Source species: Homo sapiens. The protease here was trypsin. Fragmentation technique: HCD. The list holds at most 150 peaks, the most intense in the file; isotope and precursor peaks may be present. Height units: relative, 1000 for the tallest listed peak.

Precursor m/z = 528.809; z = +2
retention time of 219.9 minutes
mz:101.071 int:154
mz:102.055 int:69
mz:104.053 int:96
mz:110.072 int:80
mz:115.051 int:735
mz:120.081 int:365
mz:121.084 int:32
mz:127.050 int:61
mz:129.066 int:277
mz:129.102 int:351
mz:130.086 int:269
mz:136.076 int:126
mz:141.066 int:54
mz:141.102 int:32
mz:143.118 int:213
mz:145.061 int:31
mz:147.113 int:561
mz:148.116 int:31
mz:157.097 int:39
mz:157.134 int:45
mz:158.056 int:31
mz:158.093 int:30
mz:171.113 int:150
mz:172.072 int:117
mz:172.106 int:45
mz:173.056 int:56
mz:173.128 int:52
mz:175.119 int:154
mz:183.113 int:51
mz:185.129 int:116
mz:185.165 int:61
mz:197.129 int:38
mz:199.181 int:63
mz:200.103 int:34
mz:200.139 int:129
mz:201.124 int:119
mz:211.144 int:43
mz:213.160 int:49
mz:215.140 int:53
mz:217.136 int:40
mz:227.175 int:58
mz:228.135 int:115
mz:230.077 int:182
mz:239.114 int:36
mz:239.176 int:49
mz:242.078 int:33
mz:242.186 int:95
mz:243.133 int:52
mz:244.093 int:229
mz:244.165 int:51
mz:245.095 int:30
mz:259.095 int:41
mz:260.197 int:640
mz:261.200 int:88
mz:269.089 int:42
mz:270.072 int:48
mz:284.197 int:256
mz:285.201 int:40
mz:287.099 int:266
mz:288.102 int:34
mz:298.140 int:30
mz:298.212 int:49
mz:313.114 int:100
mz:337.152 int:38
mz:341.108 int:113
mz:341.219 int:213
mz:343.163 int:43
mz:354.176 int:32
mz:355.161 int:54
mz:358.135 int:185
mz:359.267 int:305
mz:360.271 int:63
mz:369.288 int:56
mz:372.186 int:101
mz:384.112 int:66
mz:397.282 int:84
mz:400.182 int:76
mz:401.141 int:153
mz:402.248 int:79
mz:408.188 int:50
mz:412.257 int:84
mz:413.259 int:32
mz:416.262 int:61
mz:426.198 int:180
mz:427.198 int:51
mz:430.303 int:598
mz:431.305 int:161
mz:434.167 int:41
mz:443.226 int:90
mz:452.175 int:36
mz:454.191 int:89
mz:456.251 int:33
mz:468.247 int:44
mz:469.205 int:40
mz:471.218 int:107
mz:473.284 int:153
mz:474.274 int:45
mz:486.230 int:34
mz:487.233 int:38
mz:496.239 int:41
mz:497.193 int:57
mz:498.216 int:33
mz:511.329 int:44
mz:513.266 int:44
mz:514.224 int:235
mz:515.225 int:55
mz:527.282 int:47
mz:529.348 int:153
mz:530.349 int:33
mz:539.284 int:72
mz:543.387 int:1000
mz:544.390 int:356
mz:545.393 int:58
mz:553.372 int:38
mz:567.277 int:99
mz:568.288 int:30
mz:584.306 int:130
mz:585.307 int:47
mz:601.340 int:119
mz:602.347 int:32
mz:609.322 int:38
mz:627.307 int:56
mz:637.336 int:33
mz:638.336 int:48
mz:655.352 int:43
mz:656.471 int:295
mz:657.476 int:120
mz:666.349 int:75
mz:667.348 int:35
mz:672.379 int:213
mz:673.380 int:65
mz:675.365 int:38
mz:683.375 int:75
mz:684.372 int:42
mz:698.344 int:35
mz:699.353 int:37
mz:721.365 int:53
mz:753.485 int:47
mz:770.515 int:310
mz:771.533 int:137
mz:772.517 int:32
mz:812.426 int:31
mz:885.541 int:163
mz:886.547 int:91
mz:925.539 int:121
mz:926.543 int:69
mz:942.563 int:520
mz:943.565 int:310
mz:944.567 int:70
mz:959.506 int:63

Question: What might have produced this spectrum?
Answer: (carb)-AGDNILAVLK (confident)

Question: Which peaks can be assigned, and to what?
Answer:
147.113 y1
260.197 y2
359.267 y3
430.303 y4
543.387 y5
656.471 y6
770.515 y7
885.541 y8
942.563 y9
115.051 b1
172.072 b2
287.099 b3
401.141 b4
514.224 b5
627.307 b6
698.344 b7
129.102 y1-H2O
130.086 y1-NH3
242.186 y2-H2O
753.485 y7-NH3
925.539 y9-NH3
269.089 b3-H2O
384.112 b4-NH3
486.230 a5
143.118 int AV-CO
145.061 int GD-CO
157.134 int LA-CO
171.113 int AV
173.056 int GD
185.129 int LA
185.165 int VL-CO
199.181 int IL-CO
200.139 int NI-CO
213.160 int VL
227.175 int IL
228.135 int NI
230.077 int DN
284.197 int LAV
298.212 int ILA
341.219 int NIL
343.163 int DNI
397.282 int ILAV
400.182 int GDNI
412.257 int NILA
148.116 y1 isotope
261.200 y2 isotope
285.201 int LAV isotope
288.102 b3 isotope
360.271 y3 isotope
413.259 int NILA isotope
431.305 y4 isotope
515.225 b5 isotope
544.390 y5 isotope
545.393 y5 2nd isotope
657.476 y6 isotope
886.547 y8 isotope
926.543 y9-NH3 isotope
943.565 y9 isotope
944.567 y9 2nd isotope

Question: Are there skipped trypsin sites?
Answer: Missed sites: 0.

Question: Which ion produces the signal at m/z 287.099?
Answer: m/z 287.099 = b3; the first 3 residues (AGD), charge 1+.

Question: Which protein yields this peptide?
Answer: Endoplasmic reticulum metallopeptidase 1 (ERMP1, Q7Z2K6), residues 371 to 380.

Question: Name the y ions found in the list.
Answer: y1, y2, y3, y4, y5, y6, y7, y8 and y9.